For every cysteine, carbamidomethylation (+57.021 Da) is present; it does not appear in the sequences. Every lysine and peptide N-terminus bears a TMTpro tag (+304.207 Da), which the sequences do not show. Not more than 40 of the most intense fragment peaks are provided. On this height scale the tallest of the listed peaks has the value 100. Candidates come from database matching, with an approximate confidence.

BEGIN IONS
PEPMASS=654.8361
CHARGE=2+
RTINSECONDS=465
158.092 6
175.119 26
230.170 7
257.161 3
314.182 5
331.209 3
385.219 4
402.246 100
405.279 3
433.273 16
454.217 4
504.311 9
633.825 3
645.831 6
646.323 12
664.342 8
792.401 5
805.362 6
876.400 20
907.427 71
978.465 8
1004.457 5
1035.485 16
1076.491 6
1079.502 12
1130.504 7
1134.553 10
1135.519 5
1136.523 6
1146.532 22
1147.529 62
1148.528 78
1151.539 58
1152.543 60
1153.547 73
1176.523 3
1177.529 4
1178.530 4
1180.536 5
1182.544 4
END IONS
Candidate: QACQDAGVR 99%
Mods: only the fixed ones | Theoretical neutral mass: 1307.6577 Da | Precursor error: -0.0 ppm | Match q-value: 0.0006 | Termini: one end was not made by the enzyme | Residues whose order the peaks leave open: none
Ion assignments: 175.119 (y1), 331.209 (y3), 402.246 (y4), 805.362 (y7), 876.400 (y8), 433.273 (b1), 504.311 (b2), 664.342 (b3), 792.401 (b4), 907.427 (b5), 978.465 (b6), 1035.485 (b7), 1134.553 (b8), 158.092 (y1-NH3), 257.161 (y2-NH3), 314.182 (y3-NH3), 385.219 (y4-NH3), 405.279 (a1), 645.831 (prec-H2O^2), 646.323 (prec-NH3^2)

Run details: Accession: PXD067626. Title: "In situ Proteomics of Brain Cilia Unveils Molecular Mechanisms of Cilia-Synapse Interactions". Material from Mus musculus was analysed. Recorded for this sample: extract: streptavidin-enriched biotinylated proteins; fraction: fraction 1. The peptides come from proteins digested with trypsin. Method used for fragmentation: HCD.